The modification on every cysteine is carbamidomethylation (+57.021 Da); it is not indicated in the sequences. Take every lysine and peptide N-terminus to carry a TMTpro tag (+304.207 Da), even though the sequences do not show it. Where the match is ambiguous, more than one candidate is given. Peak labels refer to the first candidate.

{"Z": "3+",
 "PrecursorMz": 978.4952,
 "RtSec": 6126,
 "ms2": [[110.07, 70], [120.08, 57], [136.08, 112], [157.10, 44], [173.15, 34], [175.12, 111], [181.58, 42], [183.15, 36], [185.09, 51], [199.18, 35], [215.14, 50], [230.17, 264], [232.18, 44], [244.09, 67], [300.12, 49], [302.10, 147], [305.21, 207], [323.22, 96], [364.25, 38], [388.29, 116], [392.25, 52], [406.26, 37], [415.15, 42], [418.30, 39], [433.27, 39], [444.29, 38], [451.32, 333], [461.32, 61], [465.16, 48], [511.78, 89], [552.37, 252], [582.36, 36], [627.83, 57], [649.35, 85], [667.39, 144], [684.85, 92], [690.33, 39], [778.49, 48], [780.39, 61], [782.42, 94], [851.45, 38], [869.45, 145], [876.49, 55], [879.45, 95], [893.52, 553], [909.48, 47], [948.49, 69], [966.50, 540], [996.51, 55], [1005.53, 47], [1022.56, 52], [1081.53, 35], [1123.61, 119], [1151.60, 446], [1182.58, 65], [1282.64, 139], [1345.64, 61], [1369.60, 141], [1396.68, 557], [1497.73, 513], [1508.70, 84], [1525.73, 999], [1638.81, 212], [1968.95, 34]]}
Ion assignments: 451.32 -> y1 +K, 552.37 -> y2 +T, 667.39 -> y3 +D, 782.42 -> y4 +D, 869.45 -> y5 +S, 966.50 -> y6 +P, 1081.53 -> y7 +D, 1182.58 -> y8 +T, 461.32 -> b1 +R, 778.49 -> b4 +GLF, 893.52 -> b5 +D, 1022.56 -> b6 +E, 511.78 -> b6++, 1151.60 -> b7 +E, 1282.64 -> b8 +M, 1396.68 -> b9 +N, 1525.73 -> b10 +E, 1638.81 -> b11 +I, 851.45 -> y5-H2O, 948.49 -> y6-H2O, 876.49 -> b5-NH3, 1005.53 -> b6-NH3, 690.33 -> b9-NH3++, 1508.70 -> b10-NH3, 1123.61 -> a7, 1497.73 -> a10, 157.10 -> internal-PS-CO, 185.09 -> internal-PS, 215.14 -> internal-LT, 244.09 -> internal-NE, 300.12 -> internal-DPS, 415.15 -> internal-DPSD, 120.08 -> immonium F, 305.21 -> tag ion
Interpretation: RGLFDEEMNEILTDPSDDTK, 0.99
Modifications: only the fixed ones
Elemental formula: C113[13C]14H203N27[15N]4O45S
Calculated monoisotopic mass: 2932.4621 Da
Precursor mass error: +0.6 ppm
Bond coverage: 17 of 19
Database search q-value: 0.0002
Observed mass: 2932.464 Da

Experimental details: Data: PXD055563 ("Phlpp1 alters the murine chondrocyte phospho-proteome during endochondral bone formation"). Sample source (organism): Mus musculus. The sample: material: chondrocytes; extract: total protein (unenriched); fraction: 07. Proteolysis: trypsin. The mass spectrometer used for acquisition was Orbitrap Fusion Lumos.